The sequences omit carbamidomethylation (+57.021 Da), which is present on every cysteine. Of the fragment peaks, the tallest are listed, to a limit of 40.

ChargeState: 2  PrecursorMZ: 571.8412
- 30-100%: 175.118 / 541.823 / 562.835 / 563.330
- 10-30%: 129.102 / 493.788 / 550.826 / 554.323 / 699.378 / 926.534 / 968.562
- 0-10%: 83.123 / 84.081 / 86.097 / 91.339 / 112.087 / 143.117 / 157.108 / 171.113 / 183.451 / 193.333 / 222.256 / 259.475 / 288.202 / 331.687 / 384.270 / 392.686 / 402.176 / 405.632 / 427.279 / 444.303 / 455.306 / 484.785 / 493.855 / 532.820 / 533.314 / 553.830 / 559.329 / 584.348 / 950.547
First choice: GLKREDLRR
Match probability: 98%
PTMs: none
Elemental formula: C47H87N19O14
Calculated monoisotopic mass: 1141.6680 Da
Cleavages seen: 5 of 8
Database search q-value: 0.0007
Observed mass: 1141.668 Da
Order not fixed by the main ion series: G1-L2, K3-R4, L7-R8
Fragment assignments:
* 175.118 = y1+
* 444.303 = y3+
* 559.329 = y4+
* 171.113 = b2+
* 455.306 = b4+
* 584.348 = b5+
* 699.378 = b6+
* 968.562 = b8+
* 484.785 = b8++
* 157.108 = y1-H2O+
* 427.279 = y3-NH3+
* 950.547 = b8-H2O+
* 143.117 = a2+
* 562.835 = precursor-H2O++
* 563.330 = precursor-NH3++
* 84.081 = K-NH3 immonium
* 86.097 = L/I immonium
* 112.087 = R-NH3 immonium

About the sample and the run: Species in the dataset: Homo sapiens and Mus musculus. The proteins had been digested by trypsin. Tandem mass spectra were obtained on Q Exactive.